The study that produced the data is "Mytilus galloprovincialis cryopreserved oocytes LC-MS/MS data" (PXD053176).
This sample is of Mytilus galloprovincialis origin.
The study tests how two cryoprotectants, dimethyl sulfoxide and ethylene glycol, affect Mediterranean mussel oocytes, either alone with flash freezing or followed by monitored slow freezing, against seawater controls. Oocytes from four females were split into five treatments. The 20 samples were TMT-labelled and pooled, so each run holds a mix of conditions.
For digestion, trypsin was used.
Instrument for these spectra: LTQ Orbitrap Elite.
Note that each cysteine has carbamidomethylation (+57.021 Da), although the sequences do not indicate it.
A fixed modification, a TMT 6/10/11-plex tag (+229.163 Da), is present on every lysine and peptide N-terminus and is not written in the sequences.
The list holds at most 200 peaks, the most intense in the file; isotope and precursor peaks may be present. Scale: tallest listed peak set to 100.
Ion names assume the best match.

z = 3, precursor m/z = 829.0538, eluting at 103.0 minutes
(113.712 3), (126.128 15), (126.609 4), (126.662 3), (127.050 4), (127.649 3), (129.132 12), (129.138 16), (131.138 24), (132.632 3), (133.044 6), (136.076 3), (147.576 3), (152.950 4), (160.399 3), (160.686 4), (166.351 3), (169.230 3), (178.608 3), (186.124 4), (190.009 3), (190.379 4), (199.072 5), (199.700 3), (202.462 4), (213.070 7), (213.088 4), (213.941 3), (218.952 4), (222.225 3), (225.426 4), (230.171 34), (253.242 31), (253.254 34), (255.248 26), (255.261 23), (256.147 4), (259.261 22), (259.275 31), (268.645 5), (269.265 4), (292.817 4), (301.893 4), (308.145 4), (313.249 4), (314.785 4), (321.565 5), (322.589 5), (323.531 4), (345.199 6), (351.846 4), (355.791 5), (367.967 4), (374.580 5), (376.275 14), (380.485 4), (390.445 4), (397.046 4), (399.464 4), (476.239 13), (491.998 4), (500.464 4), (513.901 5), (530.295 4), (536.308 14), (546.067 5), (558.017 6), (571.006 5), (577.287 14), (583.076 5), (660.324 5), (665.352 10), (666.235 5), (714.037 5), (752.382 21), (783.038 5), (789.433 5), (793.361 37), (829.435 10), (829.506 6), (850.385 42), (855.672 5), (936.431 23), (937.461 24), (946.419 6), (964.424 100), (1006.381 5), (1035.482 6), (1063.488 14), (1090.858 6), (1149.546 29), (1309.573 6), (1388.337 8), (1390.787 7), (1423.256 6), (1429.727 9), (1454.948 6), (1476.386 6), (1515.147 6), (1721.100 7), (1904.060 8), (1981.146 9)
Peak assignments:
m/z 376.275: y1
m/z 536.308: y2
m/z 665.352: y3
m/z 752.382: y4
m/z 937.461: y6
m/z 1149.546: y8
m/z 1309.573: y9
m/z 345.199: b1
m/z 476.239: b2
m/z 577.287: b3
m/z 793.361: b5
m/z 850.385: b6
m/z 964.424: b7
m/z 1063.488: b8
m/z 660.324: b4-H2O
m/z 946.419: b7-H2O
m/z 936.431: a7
m/z 213.088: int PD
m/z 133.044: Imm-C(cam)
m/z 230.171: cleaved tag
m/z 126.128: reporter ion
m/z 129.132: reporter ion
m/z 129.138: reporter ion
m/z 131.138: reporter ion
Interpretation: DMTTDGNVICPDGQSECK (99%)
Molecular formula: C94[13C]8H167N25[15N]2O38S3
Mass error: +2.4 ppm
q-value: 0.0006
Measured neutral mass: 2484.140 Da
Residues the ladder does not order: T4-D5, P11-D12, G13-Q14